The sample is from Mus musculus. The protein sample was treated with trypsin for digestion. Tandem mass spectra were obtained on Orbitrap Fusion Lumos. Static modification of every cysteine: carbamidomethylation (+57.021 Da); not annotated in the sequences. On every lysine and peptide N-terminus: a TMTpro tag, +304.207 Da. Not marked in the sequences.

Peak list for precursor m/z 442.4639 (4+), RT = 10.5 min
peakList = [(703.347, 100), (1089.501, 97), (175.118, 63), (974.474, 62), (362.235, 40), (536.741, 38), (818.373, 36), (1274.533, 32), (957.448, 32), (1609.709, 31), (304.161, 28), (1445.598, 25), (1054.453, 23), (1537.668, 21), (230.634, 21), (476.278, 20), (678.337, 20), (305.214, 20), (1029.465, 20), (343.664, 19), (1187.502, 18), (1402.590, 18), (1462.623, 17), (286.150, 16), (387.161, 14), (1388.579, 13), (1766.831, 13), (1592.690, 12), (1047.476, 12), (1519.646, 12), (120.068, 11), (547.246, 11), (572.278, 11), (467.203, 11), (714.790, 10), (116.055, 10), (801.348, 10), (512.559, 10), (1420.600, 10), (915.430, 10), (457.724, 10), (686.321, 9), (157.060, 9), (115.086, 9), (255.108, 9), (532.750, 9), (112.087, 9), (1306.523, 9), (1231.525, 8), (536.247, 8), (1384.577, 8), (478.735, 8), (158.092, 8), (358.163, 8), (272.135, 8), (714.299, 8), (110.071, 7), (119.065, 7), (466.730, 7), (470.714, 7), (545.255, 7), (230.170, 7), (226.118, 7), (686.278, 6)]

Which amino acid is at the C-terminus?
Residue: arginine (R).

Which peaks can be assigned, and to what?
175.118: y1+ +R
304.161: y2+ +E
230.634: y3++ +R
703.347: y5+ +NE
818.373: y6+ +D
974.474: y7+ +R
1089.501: y8+ +D
545.255: y8++
362.235: b1+ +G
476.278: b2+ +N
678.337: b4+ +SD
532.750: b7++ +DRD
158.092: y1-NH3+
286.150: y2-H2O+
572.278: y4-NH3+
686.321: y5-NH3+
343.664: y5-NH3++
801.348: y6-NH3+
957.448: y7-NH3+
478.735: y7-H2O++
536.247: y8-H2O++
536.741: y8-NH3++
1187.502: y9-NH3+
1274.533: y10-NH3+
1388.579: y11-NH3+
1766.831: parent+
272.135: int(DR)
387.161: int(DDR)
112.087: Imm-R-NH3
305.214: whole tag

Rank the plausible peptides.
{"GNSDDRDNERER": "99%"}

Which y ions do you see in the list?
y1, y2, y3, y5, y6, y7 and y8.

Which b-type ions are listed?
b1, b2, b4 and b7.

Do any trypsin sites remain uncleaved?
2, on the C-terminal side of R6 and R10.